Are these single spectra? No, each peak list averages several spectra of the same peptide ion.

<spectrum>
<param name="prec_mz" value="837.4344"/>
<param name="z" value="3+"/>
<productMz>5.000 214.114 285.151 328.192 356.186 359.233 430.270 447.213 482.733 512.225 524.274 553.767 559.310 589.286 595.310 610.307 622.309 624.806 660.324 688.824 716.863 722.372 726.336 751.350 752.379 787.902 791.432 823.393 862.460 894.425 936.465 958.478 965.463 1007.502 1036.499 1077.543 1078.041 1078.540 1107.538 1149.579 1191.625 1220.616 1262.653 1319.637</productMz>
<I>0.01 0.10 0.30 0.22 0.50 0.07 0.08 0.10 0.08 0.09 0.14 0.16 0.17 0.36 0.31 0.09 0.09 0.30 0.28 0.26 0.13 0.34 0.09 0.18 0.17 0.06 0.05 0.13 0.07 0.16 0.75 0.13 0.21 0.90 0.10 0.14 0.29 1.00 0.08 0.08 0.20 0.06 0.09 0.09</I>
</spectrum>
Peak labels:
359.233 → y3 +LAR
430.270 → y4 +A
559.310 → y5 +E
722.372 → y6 +Y
936.465 → y8 +VD
1007.502 → y9 +A
1078.540 → y10 +A
1191.625 → y11 +L
1262.653 → y12 +A
958.478 → y19(2+)
1078.041 → y22(2+) +PAA
214.114 → b3 +AAA
285.151 → b4 +A
356.186 → b5 +A
524.274 → b7 +PA
595.310 → b8 +A
791.432 → b10 +PV
862.460 → b11 +A
1319.637 → b16
328.192 → a5
512.225 → int PVADE
Proposed peptides:
1. AAAAAPAAPVADEAAALAAVDYEALAR [very high]
Modified residues: none
Molecular formula: C110H176N30O37
Calculated monoisotopic mass: 2509.2813 Da
Bond coverage: 16 of 26
Order taken from the database: P6-A7, P9-V10, D12-A15, V20-D21, L25-R27

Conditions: Taxonomy: Zea mays. The fragmentation method was CID.